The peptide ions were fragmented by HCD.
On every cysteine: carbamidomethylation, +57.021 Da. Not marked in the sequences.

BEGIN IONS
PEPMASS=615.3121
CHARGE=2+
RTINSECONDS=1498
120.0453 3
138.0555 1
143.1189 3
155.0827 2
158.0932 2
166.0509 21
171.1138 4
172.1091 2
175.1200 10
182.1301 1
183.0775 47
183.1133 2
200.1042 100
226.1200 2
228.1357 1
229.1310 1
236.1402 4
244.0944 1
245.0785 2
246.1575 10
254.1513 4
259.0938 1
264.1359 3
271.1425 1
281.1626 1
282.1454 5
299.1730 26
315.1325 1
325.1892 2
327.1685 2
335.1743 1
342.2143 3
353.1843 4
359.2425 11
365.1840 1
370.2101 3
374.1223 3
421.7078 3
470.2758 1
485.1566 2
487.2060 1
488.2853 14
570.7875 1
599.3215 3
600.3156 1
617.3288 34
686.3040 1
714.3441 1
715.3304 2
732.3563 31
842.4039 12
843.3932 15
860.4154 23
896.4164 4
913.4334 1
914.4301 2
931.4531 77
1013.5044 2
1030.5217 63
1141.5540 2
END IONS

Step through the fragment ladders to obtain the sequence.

For precursor m/z 615.3121 and charge 2+: neutral mass 1228.610 Da.

Reading from the C-terminal end, the y series starts at water plus a proton (19.018):
y1 175.1200: +156.1022 = R
y2 246.1575: +71.0375 = A
y3 359.2425: +113.0850 = L/I
y4 488.2853: +129.0428 = E
y5 617.3288: +129.0435 = E
y6 732.3563: +115.0275 = D
y7 860.4154: +128.0591 = Q
y8 931.4531: +71.0377 = A
y9 1030.5217: +99.0686 = V
Step from the final y ion to the whole peptide (MH+): 199.10 = maybe A + Q; order not shown

b ladder, read from the N-terminal end, beginning with a proton (1.007):
b2 200.1042: +199.0969 = maybe A + Q; order not shown
b3 299.1730: +99.0688 = V
b4 370.2101: +71.0371 = A

That gives <gap 199.0969>VAQDEELAR; these steps do not settle the rest. Mass does not tell L from I, so L stands for either.

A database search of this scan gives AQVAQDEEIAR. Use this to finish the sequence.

AQ accounts for the 199.0969 gap (calc. 199.096).
Total: 1228.605 Da calculated, 1228.610 Da from the precursor.

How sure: confident, 99%
Matched peaks:
ion	m/z
y1	175.12
y2	246.16
y3	359.24
y4	488.29
y5	617.33
y6	732.36
y7	860.42
y8	931.45
y9	1030.52
b2	200.10
b3	299.17
b4	370.21
y1-NH3	158.09
y2-NH3	229.13
y3-NH3	342.21
y4-H2O	470.28
y5-H2O	599.32
y6-H2O	714.34
y6-NH3	715.33
y7-H2O	842.40
y7-NH3	843.39
y7-H2O²⁺	421.71
y8-NH3	914.43
y9-NH3	1013.50
y10-NH3	1141.55
y10-H2O²⁺	570.79
b2-NH3	183.08
b3-H2O	281.16
b3-NH3	282.15
b4-NH3	353.18
a2	172.11
internal VA-CO	143.12
internal VA	171.11
internal QV	228.14
internal QD	244.09
internal DE	245.08
internal EE	259.09
internal AQD	315.13
internal DEE	374.12
internal DEEI	487.21